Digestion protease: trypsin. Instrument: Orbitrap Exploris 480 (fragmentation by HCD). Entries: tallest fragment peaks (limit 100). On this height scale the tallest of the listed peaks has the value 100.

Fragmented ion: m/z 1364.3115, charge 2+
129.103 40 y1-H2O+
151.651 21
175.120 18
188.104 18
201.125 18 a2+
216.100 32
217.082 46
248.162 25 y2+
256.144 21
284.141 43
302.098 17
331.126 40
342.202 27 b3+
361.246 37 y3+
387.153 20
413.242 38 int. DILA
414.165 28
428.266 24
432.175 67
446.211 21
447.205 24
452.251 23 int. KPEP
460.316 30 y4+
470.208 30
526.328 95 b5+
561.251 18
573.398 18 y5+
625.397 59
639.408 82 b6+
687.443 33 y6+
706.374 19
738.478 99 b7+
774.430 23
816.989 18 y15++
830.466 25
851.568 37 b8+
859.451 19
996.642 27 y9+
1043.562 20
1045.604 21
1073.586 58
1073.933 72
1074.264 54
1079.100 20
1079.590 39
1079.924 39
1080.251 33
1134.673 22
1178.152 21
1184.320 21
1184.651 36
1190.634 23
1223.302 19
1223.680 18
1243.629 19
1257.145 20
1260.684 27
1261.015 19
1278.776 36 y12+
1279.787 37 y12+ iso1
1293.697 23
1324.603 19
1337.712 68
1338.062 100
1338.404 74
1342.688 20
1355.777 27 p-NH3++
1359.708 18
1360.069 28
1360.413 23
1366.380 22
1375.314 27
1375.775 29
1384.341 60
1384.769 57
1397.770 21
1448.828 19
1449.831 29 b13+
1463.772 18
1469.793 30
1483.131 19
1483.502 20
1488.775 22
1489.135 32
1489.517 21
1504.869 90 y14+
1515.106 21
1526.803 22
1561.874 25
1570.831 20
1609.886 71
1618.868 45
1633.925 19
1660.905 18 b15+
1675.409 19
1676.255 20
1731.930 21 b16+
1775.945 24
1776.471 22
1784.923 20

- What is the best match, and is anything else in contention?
  1. LDILALVLEDKPEPNAPLVNIVLTK: 98%

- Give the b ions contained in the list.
  b3, b5, b6, b7, b8, b13, b15 and b16.

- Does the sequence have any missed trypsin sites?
  No site was missed.

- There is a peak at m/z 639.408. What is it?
  The peak at m/z 639.408 is b6+: the first 6 residues (LDILAL), charge 1+.